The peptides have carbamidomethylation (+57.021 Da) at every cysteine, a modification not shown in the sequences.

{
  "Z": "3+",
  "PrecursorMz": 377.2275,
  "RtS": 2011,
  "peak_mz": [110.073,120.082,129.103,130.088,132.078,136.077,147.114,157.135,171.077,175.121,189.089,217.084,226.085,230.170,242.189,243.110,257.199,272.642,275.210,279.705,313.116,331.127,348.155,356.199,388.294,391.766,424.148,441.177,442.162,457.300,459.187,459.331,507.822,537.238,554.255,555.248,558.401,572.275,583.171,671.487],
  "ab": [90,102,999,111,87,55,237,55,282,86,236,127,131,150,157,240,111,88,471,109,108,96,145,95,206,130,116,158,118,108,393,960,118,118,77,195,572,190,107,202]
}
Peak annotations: 147.114 (y1 +K), 275.210 (y2 +K), 388.294 (y3 +I), 459.331 (y4 +A), 230.170 (y4(2+)), 558.401 (y5 +V), 279.705 (y5(2+)), 671.487 (y6 +I), 457.300 (y8(2+) +NQ), 507.822 (y9(2+) +T), 217.084 (b2 +N[+0.9840]T), 331.127 (b3 +N), 459.187 (b4 +Q), 572.275 (b5 +I), 129.103 (y1-H2O), 130.088 (y1-NH3), 257.199 (y2-H2O), 391.766 (y7-NH3(2+)), 313.116 (b3-H2O), 441.177 (b4-H2O), 442.162 (b4-NH3), 555.248 (b5-NH3), 189.089 (a2), 242.189 (int. IK), 243.110 (int. NQ)
Call: N[+0.9840]TNQIVAIKK
How sure: near certain
Alternatives: -
Modified residues: deamidation on N1 | Elemental formula: C49H88N14O16 | Monoisotopic mass: 1128.6503 Da | Mass error: +9.2 ppm | Bond coverage: 9 of 9 | Protein: Cyclin-dependent kinase 7 (CDK7, P50613) | Residues: 33-42 | Organism: Homo sapiens | Observed mass: 1128.661 Da

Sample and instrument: The sample was prepared from Homo sapiens. Proteins were proteolysed with trypsin. The experiment used HCD for fragmentation.